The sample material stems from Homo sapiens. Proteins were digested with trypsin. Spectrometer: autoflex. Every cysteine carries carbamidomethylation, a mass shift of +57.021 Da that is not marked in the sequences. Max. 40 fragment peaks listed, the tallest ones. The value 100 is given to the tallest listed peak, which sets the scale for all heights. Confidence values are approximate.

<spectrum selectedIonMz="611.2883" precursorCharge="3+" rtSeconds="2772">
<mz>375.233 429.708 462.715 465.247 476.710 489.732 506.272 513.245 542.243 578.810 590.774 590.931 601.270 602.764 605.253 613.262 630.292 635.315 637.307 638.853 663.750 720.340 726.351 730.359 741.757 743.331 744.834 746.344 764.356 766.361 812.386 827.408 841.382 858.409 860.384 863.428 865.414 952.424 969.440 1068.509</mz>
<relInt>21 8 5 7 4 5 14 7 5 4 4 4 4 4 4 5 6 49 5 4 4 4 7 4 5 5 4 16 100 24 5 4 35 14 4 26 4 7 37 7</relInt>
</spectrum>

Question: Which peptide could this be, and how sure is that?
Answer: VEVHFNDQVEEMSIR [secure, 99%]

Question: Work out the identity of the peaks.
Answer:
ion	m/z
y3	375.233
b4	465.247
b8-NH3²⁺	476.710
y4	506.272
EVHF internal	513.245
y5	635.315
b6	726.351
y6-H2O	746.344
y6	764.356
b7	841.382
y7	863.428
b8-NH3	952.424
b8	969.440
b9	1068.509